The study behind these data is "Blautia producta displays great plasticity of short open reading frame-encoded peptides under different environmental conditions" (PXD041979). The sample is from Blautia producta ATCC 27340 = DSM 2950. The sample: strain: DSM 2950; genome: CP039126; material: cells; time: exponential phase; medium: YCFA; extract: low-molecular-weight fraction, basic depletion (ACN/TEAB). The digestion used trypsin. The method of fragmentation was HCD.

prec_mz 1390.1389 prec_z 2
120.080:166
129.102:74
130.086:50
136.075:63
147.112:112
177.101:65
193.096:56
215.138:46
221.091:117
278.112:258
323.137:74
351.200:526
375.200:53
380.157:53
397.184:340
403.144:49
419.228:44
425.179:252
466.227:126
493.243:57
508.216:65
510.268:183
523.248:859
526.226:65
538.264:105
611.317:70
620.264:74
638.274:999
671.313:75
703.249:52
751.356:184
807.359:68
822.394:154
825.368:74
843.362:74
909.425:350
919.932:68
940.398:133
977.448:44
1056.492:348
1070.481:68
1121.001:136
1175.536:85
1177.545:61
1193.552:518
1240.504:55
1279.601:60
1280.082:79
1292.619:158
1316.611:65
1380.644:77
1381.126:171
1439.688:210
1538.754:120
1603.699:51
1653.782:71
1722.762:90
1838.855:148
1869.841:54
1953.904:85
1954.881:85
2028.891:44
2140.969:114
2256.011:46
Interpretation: GYGFITGEDGQDVFVHFSAIN[+0.9840]GDGFK as its M+1 isotope (confidence 90%)
PTMs: deamidation on N21; Calculated mass: 2777.2609 Da; Intensity explained: 87%; Bonds covered: 21 of 25; From protein: Cold-shock protein (GXM18_07700, A0ABX6J5K1); Residues: 14-39; Species: Blautia producta; Precursor neutral mass: 2778.263 Da (M+1 peak); Residues the ladder does not order: G1-Y2, G7-E8, G10-Q11, G24-F25
Identified fragments:
120.080:166 <imm F>
129.102:74 <y(1)-H2O>
130.086:50 <y(1)-NH3>
136.075:63 <imm Y>
147.112:112 <y(1)>
177.101:65 <?>
193.096:56 <a(2)>
215.138:46 <IT internal>
221.091:117 <b(2)>
278.112:258 <b(3)>
323.137:74 <?>
351.200:526 <y(3)>
375.200:53 <?>
380.157:53 <?>
397.184:340 <a(4)>
403.144:49 <TGED internal>
419.228:44 <GFIT internal>
425.179:252 <b(4)>
466.227:126 <y(4)>
493.243:57 <?>
508.216:65 <?>
510.268:183 <a(5)>
523.248:859 <y(5)>
526.226:65 <?>
538.264:105 <b(5)>
611.317:70 <?>
620.264:74 <y(6)-H2O>
638.274:999 <y(6)>
671.313:75 <?>
703.249:52 <?>
751.356:184 <y(7)>
807.359:68 <b(8)-H2O>
822.394:154 <y(8)>
825.368:74 <b(8)>
843.362:74 <?>
909.425:350 <y(9)>
919.932:68 <y(17)^2>
940.398:133 <b(9)>
977.448:44 <y(18)^2>
1056.492:348 <y(10)>
1070.481:68 <y(20)^2>
1121.001:136 <y(21)^2>
1175.536:85 <y(11)-H2O>
1177.545:61 <y(22)^2>
1193.552:518 <y(11)>
1240.504:55 <b(12)>
1279.601:60 <?>
1280.082:79 <?>
1292.619:158 <y(12)>
1316.611:65 <?>
1380.644:77 <?>
1381.126:171 <parent-NH3^2>
1439.688:210 <y(13)>
1538.754:120 <y(14)>
1603.699:51 <?>
1653.782:71 <y(15)>
1722.762:90 <b(16)>
1838.855:148 <y(17)>
1869.841:54 <b(17)>
1953.904:85 <?>
1954.881:85 <?>
2028.891:44 <?>
2140.969:114 <b(20)>
2256.011:46 <b(21)>